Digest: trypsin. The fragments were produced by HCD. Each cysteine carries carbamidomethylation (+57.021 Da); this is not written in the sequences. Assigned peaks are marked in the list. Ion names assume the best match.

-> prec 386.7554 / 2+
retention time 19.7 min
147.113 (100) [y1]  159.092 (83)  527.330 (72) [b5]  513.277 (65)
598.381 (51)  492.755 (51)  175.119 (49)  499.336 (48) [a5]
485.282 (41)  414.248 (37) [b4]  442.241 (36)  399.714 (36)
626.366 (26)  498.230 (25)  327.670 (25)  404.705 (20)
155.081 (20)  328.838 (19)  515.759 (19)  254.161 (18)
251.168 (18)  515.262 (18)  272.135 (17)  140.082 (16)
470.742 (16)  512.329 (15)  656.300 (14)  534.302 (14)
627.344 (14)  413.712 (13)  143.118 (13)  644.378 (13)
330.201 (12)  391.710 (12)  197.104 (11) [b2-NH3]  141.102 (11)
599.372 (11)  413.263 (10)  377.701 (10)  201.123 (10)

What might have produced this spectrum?
GRTVIVK (prob. 85%)

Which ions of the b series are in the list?
b4 and b5.

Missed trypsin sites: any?
The number of missed sites is 1: after R2.

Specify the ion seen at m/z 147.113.
That's y1 at m/z 147.113, in other words the last residue (K), charge 1+.